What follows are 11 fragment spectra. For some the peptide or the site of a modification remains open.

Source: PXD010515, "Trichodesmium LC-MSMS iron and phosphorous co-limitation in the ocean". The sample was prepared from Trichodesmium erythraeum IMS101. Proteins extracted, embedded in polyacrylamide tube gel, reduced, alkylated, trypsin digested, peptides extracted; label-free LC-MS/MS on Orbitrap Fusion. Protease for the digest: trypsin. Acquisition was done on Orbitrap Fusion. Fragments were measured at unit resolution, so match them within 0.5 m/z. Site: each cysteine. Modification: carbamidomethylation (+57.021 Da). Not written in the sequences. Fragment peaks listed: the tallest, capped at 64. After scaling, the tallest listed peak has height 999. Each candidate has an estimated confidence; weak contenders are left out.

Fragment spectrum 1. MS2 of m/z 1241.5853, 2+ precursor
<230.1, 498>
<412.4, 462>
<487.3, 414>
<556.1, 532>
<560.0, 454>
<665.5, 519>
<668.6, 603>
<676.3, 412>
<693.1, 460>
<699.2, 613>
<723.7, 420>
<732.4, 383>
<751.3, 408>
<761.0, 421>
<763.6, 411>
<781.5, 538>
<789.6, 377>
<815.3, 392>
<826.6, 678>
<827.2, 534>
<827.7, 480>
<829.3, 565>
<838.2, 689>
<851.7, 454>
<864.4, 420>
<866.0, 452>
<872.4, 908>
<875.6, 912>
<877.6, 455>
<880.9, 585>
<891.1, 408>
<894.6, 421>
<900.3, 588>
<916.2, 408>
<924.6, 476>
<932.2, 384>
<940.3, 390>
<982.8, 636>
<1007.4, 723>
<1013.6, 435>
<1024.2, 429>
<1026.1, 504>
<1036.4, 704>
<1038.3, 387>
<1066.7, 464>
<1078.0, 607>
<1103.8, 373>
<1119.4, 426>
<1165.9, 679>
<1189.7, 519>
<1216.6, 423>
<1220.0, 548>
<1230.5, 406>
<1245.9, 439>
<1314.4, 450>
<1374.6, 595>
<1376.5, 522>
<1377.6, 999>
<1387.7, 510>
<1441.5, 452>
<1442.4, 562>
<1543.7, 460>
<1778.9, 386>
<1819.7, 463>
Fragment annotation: 230.1 [b2 +TQ], 487.3 [b4 +EQ]
Candidates:
* TQEQLNNTIGSLNNSGAM(ox)AAFER (low)

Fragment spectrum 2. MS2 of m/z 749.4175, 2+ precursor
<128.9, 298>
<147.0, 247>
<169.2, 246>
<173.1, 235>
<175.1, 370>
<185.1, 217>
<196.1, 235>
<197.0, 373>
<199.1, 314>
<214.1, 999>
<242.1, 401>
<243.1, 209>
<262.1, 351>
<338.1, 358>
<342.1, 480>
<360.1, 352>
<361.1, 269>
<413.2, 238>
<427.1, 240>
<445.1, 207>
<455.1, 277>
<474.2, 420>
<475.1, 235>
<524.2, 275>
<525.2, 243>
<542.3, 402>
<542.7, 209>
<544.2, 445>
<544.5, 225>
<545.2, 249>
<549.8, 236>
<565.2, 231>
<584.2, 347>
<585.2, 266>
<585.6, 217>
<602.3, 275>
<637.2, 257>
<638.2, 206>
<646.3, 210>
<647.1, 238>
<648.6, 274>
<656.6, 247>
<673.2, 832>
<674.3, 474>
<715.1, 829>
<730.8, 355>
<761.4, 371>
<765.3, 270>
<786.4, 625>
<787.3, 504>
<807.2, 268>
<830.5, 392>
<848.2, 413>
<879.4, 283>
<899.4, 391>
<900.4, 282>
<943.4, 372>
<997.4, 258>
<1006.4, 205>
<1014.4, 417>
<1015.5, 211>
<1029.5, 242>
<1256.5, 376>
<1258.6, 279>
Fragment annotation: 147.0 [y1 +K], 262.1 [y2 +D], 361.1 [y3 +V], 474.2 [y4 +I], 602.3 [y5 +Q], 943.4 [y8 +NNL], 1014.4 [y9 +A], 1256.5 [y11 +LE], 242.1 [b2 +QI], 128.9 [y1-H2O], 997.4 [y9-NH3], 338.1 [b3-NH3], 765.3 [b7-H2O], 879.4 [b8-NH3], 1006.4 [b9-H2O], 214.1 [a2], 1015.5 [y9 isotope]
Candidates:
* QILEANNLQIVDK (high)
Mods: none
Calculated monoisotopic mass: 1496.8199 Da
Precursor mass error: +0.4 ppm
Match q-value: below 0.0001

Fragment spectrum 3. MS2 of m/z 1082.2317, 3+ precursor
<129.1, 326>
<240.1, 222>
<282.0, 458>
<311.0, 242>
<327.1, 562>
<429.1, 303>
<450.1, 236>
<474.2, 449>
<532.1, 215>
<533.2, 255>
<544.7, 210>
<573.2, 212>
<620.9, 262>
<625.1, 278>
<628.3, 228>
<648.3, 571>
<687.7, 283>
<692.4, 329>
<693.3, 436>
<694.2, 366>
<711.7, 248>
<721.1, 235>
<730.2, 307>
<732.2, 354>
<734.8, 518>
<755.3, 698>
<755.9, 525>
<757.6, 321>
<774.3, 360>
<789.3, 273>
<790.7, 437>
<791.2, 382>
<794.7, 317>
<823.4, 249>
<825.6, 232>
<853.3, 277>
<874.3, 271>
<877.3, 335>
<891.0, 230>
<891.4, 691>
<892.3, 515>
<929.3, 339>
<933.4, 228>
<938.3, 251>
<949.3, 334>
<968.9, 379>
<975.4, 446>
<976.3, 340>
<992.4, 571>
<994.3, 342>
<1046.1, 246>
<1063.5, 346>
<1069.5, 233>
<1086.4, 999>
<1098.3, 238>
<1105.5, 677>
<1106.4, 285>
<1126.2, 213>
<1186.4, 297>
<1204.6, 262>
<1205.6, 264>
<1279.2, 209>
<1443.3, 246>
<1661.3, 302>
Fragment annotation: 693.3 [y6], 891.4 [y8 +PT], 992.4 [y9 +T], 1105.5 [y10 +I], 1204.6 [y11 +V], 1063.5 [y28³⁺], 732.2 [b6], 1086.4 [b9 +IQL], 755.3 [b13²⁺], 790.7 [b14²⁺ +A], 129.1 [y1-H2O], 874.3 [y8-NH3], 975.4 [y9-NH3], 1069.5 [b9-NH3], 282.0 [a3], 976.3 [y9-NH3 isotope], 1106.4 [y10 isotope]
Candidates:
* GDHFQFIQLPVNLAM(ox)LEAVITPTQFVDGK (fairly high)
Mods: oxidation on M15
Calculated monoisotopic mass: 3243.6638 Da
Precursor mass error: +2.9 ppm
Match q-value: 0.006

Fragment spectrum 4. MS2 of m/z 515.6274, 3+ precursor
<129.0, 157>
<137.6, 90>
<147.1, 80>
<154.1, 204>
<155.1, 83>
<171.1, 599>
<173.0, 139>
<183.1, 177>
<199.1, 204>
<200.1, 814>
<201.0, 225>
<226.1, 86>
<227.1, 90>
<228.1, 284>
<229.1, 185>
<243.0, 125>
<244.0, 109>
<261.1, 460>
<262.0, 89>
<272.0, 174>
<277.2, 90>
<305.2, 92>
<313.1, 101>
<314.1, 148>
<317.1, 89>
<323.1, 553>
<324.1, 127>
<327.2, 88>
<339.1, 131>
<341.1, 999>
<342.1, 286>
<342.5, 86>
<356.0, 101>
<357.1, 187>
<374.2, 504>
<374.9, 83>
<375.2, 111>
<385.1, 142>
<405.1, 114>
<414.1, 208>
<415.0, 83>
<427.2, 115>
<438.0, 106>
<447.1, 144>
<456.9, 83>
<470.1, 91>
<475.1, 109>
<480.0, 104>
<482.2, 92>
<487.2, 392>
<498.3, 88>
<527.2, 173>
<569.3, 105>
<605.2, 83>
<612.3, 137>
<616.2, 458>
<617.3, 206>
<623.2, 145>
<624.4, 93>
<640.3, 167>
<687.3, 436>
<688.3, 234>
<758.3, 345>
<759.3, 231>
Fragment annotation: 147.1 [y1 +K], 261.1 [y2 +N], 374.2 [y3 +L], 487.2 [y4 +I], 616.2 [y5 +E], 687.3 [y6 +A], 758.3 [y7 +A], 228.1 [b2 +NL], 341.1 [b3 +L], 171.1 [b3²⁺], 569.3 [b5 +ID], 640.3 [b6 +A], 129.0 [y1-H2O], 243.0 [y2-H2O], 323.1 [b3-H2O], 200.1 [a2], 313.1 [a3], 617.3 [y5 isotope], 688.3 [y6 isotope]
Candidates:
* NLLIDAFAAEILNK (high)
Mods: none
Calculated monoisotopic mass: 1543.8610 Da
Precursor mass error: -0.4 ppm
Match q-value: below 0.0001

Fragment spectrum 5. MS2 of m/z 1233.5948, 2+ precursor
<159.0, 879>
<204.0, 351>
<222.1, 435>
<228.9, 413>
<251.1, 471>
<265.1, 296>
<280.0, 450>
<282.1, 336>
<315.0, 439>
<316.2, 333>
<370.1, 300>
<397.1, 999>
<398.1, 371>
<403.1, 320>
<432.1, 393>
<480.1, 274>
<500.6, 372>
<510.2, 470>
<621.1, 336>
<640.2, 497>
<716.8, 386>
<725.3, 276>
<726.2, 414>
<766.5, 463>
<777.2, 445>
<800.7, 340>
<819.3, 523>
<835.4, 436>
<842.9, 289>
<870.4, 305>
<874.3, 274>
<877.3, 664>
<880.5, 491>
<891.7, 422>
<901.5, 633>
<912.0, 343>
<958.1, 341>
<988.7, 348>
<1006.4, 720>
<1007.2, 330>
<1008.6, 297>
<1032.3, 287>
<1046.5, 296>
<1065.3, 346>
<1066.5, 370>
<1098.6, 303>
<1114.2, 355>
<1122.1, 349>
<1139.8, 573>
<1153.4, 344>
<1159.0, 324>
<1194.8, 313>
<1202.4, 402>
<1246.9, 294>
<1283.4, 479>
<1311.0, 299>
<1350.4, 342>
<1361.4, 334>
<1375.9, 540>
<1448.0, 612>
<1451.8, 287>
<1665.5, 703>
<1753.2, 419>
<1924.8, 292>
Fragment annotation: 397.1 [y3 +HIK], 510.2 [y4 +I], 901.5 [y7 +YDI], 228.9 [b2 +LD], 640.2 [b5 +WQP], 159.0 [imm(W)], 398.1 [y3 isotope]
Candidates:
* LDWQPTTYTETGGDYDIIHIK (fairly high)
Mods: none
Calculated monoisotopic mass: 2465.1751 Da
Precursor mass error: -0.0 ppm
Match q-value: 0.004

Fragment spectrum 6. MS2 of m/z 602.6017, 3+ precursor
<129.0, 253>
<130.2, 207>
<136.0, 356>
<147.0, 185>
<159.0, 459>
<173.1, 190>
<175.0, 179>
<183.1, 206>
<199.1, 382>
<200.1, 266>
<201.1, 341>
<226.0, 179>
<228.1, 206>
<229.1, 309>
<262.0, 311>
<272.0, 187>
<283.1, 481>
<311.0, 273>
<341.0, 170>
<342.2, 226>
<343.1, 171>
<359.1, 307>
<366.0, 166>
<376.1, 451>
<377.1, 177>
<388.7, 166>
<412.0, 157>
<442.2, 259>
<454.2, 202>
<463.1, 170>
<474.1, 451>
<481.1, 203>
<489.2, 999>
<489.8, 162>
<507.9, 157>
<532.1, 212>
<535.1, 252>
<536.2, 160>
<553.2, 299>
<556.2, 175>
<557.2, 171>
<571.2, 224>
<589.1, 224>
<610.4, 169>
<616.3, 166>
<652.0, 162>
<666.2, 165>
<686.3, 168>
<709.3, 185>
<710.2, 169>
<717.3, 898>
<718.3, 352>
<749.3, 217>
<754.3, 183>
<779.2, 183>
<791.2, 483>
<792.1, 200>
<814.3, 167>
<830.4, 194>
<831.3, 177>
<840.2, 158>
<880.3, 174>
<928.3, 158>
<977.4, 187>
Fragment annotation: 147.0 [y1 +K], 262.0 [y2 +D], 376.1 [y3 +N], 489.2 [y4 +L], 717.3 [y6 +DI], 311.0 [b2 +M(ox)Y], 474.1 [b3 +Y], 589.1 [b4 +D], 791.2 [b6 +SD], 129.0 [y1-H2O], 283.1 [a2], 359.1 [y6²⁺ or y3-NH3], 830.4 [y7 or b14²⁺], 136.0 [imm(Y)], 718.3 [y6 isotope], 792.1 [b6 isotope]
Candidates:
* M(ox)YYDSDANLDILNDK (high)
Mods: oxidation on M1
Calculated monoisotopic mass: 1804.7825 Da
Precursor mass error: +0.4 ppm
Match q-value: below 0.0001

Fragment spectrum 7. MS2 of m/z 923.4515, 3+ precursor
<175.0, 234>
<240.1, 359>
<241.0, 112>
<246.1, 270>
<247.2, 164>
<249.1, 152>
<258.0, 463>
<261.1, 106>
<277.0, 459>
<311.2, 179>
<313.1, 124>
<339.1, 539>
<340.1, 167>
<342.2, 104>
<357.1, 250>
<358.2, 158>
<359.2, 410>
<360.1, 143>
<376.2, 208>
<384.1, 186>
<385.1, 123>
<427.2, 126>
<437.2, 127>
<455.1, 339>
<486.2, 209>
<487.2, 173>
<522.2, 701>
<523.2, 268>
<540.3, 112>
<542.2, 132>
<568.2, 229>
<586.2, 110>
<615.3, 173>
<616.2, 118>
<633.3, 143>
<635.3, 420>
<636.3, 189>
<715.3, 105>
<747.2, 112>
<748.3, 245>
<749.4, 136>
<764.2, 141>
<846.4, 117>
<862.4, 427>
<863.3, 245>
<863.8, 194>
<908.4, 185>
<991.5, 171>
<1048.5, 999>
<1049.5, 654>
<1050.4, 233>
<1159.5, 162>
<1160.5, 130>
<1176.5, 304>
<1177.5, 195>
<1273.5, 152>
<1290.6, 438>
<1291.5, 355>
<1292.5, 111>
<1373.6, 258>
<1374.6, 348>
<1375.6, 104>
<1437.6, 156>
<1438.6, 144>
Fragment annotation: 175.0 [y1 +R], 246.1 [y2 +A], 359.2 [y3 +L], 522.2 [y4 +Y], 635.3 [y5 +L], 748.3 [y6 +L], 862.4 [y7 +N], 991.5 [y8 +E], 1048.5 [y9 +G], 1176.5 [y10 +Q], 1290.6 [y11 +N], 1437.6 [y12 +M(ox)], 258.0 [b2 +EQ], 357.1 [b3 +V], 633.3 [b5 +FE], 764.2 [b6 +M], 342.2 [y3-NH3], 240.1 [b2-H2O], 339.1 [b3-H2O], 486.2 [b4-H2O], 615.3 [b5-H2O], 747.2 [b6-NH3], 360.1 [y3 isotope], 523.2 [y4 isotope], 636.3 [y5 isotope], 749.4 [y6 isotope], 863.3 [y7 isotope], 1049.5 [y9 isotope], 1177.5 [y10 isotope], 1291.5 [y11 isotope], 1438.6 [y12 isotope]
Candidates:
* EQVFEMPTGGAAIM(ox)NQGENLLYLAR (fairly high)
Mods: oxidation on M14
Calculated monoisotopic mass: 2767.3309 Da
Precursor mass error: +0.6 ppm
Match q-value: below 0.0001

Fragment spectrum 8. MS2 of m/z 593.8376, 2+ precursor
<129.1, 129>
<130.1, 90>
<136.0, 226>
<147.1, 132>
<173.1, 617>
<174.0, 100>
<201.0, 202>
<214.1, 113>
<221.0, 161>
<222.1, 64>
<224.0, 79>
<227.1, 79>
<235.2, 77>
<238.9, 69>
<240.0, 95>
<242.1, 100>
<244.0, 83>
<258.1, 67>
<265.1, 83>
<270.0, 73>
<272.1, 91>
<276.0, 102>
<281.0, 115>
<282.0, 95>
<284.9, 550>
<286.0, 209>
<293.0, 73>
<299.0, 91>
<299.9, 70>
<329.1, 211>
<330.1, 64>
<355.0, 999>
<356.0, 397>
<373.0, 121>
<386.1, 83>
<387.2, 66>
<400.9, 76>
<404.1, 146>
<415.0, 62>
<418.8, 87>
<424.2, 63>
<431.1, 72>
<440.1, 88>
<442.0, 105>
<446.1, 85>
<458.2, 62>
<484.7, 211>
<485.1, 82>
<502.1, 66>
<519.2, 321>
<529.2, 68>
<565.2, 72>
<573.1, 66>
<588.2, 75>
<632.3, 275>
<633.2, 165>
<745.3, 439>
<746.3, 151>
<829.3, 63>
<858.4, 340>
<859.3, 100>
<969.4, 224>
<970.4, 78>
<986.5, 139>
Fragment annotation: 147.1 [y1 +K], 276.0 [y2 +E], 404.1 [y3 +Q], 519.2 [y4 +D], 632.3 [y5 +L], 745.3 [y6 +L], 858.4 [y7 +I], 986.5 [y8 +Q], 201.0 [b2 +TV], 329.1 [b3 +Q], 442.0 [b4 +I], 129.1 [y1-H2O], 258.1 [y2-H2O], 386.1 [y3-H2O], 502.1 [y4-NH3], 969.4 [y8-NH3], 424.2 [b4-H2O], 173.1 [a2], 746.3 [y6 isotope], 859.3 [y7 isotope], 970.4 [y8-NH3 isotope]
Candidates:
* TVQILLDQEK (high)
Mods: none
Calculated monoisotopic mass: 1185.6605 Da
Precursor mass error: +0.1 ppm
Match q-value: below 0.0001

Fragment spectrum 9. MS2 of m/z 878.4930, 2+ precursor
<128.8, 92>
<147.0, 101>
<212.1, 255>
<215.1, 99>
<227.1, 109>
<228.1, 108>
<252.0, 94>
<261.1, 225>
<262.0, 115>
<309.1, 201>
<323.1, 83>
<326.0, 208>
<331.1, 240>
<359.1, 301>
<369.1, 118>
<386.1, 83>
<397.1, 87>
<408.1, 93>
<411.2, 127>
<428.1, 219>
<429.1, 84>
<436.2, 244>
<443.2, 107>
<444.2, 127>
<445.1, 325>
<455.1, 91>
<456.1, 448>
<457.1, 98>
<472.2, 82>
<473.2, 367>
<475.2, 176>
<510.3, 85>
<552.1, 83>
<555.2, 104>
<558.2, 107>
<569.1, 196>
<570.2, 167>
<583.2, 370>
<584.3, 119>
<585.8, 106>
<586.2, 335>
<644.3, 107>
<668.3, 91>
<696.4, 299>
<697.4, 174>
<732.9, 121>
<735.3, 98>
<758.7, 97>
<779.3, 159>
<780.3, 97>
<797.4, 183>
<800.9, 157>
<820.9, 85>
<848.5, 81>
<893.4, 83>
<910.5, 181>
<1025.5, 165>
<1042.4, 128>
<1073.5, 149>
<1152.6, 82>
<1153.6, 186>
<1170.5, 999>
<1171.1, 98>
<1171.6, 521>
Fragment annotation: 147.0 [y1 +K], 261.1 [y2 +N], 475.2 [y4 +TL], 735.3 [y6 +FL], 848.5 [y7 +L], 1073.5 [y9 +PQ], 1170.5 [y10 +P], 585.8 [y10²⁺], 212.1 [b2 +NP], 326.0 [b4 +GG], 473.2 [b5 +F], 586.2 [b6 +I], 1152.6 [y10-H2O], 1153.6 [y10-NH3], 252.0 [b3-NH3], 309.1 [b4-NH3], 455.1 [b5-H2O], 456.1 [b5-NH3], 445.1 [a5], 558.2 [a6], 457.1 [b5-NH3 isotope]
Candidates:
* NPGGFIPPQLFLTLNK (high)
Mods: none
Calculated monoisotopic mass: 1754.9719 Da
Precursor mass error: -0.3 ppm
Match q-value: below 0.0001

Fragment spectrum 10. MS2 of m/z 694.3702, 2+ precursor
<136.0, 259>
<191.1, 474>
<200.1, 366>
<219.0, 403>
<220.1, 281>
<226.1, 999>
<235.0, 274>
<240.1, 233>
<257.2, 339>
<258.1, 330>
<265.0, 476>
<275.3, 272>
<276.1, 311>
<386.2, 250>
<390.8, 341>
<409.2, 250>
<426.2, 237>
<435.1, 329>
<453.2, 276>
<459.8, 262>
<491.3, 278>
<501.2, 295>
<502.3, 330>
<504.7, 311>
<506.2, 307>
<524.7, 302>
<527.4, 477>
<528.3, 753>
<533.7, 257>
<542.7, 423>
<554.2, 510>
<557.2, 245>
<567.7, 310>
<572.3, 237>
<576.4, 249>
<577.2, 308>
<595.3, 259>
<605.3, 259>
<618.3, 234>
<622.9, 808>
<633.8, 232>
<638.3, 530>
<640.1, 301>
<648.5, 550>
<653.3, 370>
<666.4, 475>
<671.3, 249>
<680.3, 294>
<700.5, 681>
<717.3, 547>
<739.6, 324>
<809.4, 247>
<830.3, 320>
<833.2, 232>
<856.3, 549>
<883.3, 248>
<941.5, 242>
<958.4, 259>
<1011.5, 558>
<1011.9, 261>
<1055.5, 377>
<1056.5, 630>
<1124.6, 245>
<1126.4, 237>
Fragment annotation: 275.3 [y2 +QK], 502.3 [y4 +VQ], 717.3 [y6 +SQ], 830.3 [y7 +I], 958.4 [y8 +Q], 1055.5 [y9 +P], 528.3 [y9²⁺], 219.0 [b2 +FA], 671.3 [b6], 257.2 [y2-H2O], 386.2 [y3-NH3], 941.5 [y8-NH3], 576.4 [y10-H2O²⁺], 653.3 [b6-H2O], 191.1 [a2]
Candidates:
* FANPQISQVQQK (high)
Mods: none
Calculated monoisotopic mass: 1386.7256 Da
Precursor mass error: +0.2 ppm
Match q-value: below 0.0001

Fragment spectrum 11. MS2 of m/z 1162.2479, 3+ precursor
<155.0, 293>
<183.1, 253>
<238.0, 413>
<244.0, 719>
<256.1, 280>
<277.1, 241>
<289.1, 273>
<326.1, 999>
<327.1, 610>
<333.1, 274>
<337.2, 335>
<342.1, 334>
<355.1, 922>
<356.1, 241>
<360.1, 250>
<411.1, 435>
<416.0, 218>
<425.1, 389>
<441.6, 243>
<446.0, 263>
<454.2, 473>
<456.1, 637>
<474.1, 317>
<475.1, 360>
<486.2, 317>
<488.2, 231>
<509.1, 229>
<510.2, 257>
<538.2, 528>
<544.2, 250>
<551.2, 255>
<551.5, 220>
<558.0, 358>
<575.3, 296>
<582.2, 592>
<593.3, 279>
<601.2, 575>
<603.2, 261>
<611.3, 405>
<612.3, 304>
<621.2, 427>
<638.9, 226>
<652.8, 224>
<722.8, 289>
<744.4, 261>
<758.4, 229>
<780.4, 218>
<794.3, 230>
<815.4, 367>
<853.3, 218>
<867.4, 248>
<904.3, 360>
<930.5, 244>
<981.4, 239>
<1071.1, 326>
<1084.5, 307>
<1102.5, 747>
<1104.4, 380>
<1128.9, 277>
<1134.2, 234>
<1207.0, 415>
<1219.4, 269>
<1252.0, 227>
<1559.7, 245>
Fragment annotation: 611.3 [y5], 758.4 [y6 +F], 1102.5 [y9 +GTW], 722.8 [y12²⁺ +IID], 780.4 [y13²⁺ +D], 904.3 [y25³⁺], 360.1 [b3 +ETE], 474.1 [b4 +N], 621.2 [b5 +F], 488.2 [b9²⁺], 593.3 [y5-H2O], 342.1 [b3-H2O], 456.1 [b4-H2O], 603.2 [b5-H2O]
Candidates:
* ETENFPGTVVPIDLVGGSNDIIDGTWFHVLDK (fairly high)
Mods: none
Calculated monoisotopic mass: 3483.7198 Da
Precursor mass error: +0.6 ppm
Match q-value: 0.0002